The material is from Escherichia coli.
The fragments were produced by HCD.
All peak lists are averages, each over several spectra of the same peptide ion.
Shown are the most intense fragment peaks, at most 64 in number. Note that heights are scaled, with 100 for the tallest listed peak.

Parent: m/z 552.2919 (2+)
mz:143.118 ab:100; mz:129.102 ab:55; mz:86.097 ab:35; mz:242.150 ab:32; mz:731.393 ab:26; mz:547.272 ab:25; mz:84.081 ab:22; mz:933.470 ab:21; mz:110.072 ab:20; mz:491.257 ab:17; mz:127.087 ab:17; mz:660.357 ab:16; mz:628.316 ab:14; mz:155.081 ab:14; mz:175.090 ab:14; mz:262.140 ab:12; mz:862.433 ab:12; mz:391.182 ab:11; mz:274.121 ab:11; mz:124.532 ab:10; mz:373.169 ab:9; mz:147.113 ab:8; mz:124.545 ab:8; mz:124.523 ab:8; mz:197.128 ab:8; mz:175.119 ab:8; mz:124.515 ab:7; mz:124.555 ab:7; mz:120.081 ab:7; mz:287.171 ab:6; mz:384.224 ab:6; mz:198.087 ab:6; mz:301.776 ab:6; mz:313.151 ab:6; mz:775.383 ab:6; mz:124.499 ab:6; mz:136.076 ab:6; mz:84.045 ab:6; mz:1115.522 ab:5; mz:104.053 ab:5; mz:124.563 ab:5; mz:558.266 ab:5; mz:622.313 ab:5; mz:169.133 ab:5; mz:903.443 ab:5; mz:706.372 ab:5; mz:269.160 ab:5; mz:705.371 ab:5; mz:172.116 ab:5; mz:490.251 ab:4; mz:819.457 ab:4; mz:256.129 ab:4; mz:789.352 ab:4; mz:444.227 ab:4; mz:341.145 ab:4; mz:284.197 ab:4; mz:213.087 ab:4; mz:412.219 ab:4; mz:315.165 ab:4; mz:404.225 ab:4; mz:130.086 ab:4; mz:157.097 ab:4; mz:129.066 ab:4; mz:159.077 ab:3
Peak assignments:
- y1 +K, 147.11
- y2 +D, 262.14
- y3 +E, 391.18
- y4 +V, 490.25
- y5 +G, 547.27
- y6 +L, 660.36
- y7 +A, 731.39
- y8 +M, 862.43
- y9 +A, 933.47
- b3 +AVA, 242.15
- b5 +MA, 444.23
- y1-H2O, 129.10
- y1-NH3, 130.09
- y3-H2O, 373.17
- a2, 143.12
- int. GV, 157.10
- int. AMA, 274.12
- imm E-H2O, 84.05
- imm K-NH3, 84.08
- imm L/I, 86.10
- imm M, 104.05
Interpretation: AVAMALGVEDK, almost certain
Modified residues: none; Molecular formula: C47H82N12O16S; Matched intensity: 58%; Species: Escherichia coli; Residues whose order the peaks leave open: A1-V2